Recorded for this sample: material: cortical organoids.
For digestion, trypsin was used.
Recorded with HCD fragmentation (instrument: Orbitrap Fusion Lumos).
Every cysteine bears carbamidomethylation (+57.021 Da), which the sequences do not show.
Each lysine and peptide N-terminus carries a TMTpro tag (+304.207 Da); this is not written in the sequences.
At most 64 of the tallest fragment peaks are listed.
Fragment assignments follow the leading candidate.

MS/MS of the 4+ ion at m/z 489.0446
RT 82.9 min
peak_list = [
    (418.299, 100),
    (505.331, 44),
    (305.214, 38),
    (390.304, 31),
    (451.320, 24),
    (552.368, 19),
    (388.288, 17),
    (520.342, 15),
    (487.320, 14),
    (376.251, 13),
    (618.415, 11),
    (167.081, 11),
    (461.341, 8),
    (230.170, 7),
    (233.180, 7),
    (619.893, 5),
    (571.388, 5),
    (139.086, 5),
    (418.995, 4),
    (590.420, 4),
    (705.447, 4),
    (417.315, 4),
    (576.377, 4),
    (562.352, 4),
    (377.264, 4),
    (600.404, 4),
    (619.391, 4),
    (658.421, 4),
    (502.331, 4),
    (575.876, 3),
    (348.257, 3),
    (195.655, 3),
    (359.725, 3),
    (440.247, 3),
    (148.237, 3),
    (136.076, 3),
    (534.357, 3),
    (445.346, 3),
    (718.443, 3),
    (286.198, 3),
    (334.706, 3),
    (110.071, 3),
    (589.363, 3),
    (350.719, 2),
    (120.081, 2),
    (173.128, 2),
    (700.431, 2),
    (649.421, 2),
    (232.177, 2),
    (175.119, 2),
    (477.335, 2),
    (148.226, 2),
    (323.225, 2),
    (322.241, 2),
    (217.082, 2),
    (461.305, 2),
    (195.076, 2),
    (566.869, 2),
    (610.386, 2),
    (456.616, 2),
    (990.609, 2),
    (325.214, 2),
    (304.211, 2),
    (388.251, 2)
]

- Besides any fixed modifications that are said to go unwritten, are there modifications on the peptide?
  Yes, the peptide bears phosphorylation on S6.

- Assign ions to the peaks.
  451.320: y1 +K | 552.368: y2 +T | 649.421: y3 +P | 325.214: y3++ | 418.299: b1 +I | 505.331: b2 +S | 618.415: b3 +L | 705.447: b4 +S | 534.357: y2-H2O | 718.443: y4-H3PO4 | 359.725: y4-H3PO4++ | 575.876: y5-H3PO4++ | 619.391: y6-H3PO4++ | 487.320: b2-H2O | 600.404: b3-H2O | 390.304: a1 | 477.335: a2 | 590.420: a3 | 502.331: SK-H2O internal | 520.342: SK internal | 305.214: intact tag | 576.377: y5-H3PO4++ 13C | 619.893: y6-H3PO4++ 13C

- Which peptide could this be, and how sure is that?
  ISLSKS(ph)PTK
Match confidence: 99%

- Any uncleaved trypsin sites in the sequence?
  Yes, 1: after K5.

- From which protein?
  DBIRD complex subunit ZNF326 (ZNF326, Q5BKZ1), residues 265 to 273.

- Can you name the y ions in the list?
  y1, y2 and y3.